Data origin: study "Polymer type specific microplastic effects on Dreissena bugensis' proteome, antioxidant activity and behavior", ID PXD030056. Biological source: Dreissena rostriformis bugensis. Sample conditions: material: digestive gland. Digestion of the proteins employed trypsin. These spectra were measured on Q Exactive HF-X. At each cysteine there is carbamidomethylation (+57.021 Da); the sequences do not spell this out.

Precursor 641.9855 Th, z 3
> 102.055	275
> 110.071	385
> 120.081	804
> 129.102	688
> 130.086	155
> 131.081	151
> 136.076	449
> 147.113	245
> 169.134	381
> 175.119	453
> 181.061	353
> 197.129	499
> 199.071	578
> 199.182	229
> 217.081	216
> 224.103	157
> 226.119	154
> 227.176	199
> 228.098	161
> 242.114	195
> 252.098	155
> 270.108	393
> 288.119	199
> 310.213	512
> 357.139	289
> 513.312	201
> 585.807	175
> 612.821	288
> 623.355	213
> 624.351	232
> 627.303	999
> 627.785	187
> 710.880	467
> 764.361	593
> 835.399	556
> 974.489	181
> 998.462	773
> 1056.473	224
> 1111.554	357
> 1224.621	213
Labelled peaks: 627.30 [y5], 998.46 [y8], 764.36 [y6], 199.07 [b2-H2O], 835.40 [y7], 310.21 [internal-PVL], 197.13 [internal-PV], 710.88 [y12²⁺], 175.12 [y1], 136.08 [imm Y], 270.11 [b3-H2O], 110.07 [imm H], 169.13 [internal-PV-CO], 1111.55 [y9], 357.14 [b4-H2O], 612.82 [y10²⁺], 102.06 [a1], 199.18 [internal-LL-CO], 217.08 [b2], 1224.62 [y10], 288.12 [b3], 227.18 [internal-LL]
Best match: [Acetyl]-SSASEPVLLYAHPSMHR - high
Mods: acetylation on the N-terminus
Chemical formula: C84H130N24O26S
Precursor mass error: +2.0 ppm
Bond coverage: 10 of 16
Order taken from the database: S1-S2, S4-E5, P6-V7, P13-H16